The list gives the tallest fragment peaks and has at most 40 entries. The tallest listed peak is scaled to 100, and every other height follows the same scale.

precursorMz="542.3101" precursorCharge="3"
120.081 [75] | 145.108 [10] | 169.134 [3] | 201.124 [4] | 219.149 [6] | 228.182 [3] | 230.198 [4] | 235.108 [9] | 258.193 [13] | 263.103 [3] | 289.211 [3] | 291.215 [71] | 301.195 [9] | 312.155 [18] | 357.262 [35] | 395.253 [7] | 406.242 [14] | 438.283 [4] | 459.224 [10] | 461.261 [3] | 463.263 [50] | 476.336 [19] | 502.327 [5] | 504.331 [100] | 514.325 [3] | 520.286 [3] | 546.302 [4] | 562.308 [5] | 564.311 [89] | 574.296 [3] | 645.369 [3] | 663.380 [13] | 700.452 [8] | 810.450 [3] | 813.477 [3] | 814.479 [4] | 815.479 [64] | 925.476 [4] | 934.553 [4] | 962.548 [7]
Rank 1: [iTRAQ4plex]-IVFPVDFVTGDK[iTRAQ4plex] 0.99
Chemical formula: C72[13C]6H121N15[15N]2O20
Protein match: Phosphoglycerate kinase 2 (Pgk2, P09041)
Location: 280-291
Taxon: Mus musculus
Stretches of unproven order: P4-V5
What each peak is: 120.081 imm F, 145.108 tag ion, 201.124 internal VT, 230.198 a1, 235.108 internal DF-CO, 258.193 b1, 263.103 internal DF, 291.215 y1, 312.155 internal PVD, 357.262 b2, 406.242 y2, 459.224 internal FPVD, 463.263 y3, 476.336 a3, 504.331 b3, 546.302 y4-H2O, 564.311 y4, 645.369 y5-H2O, 663.380 y5, 700.452 b5, 810.450 y6, 815.479 b6, 925.476 y7, 934.553 a7, 962.548 b7

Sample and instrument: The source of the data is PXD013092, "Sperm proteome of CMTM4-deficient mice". Organism of origin: Mus musculus. Sample conditions: material: sperm; itraq mix: Cmtm4 knockout and wild type. The digest was prepared with trypsin. The peptides were measured on Q Exactive.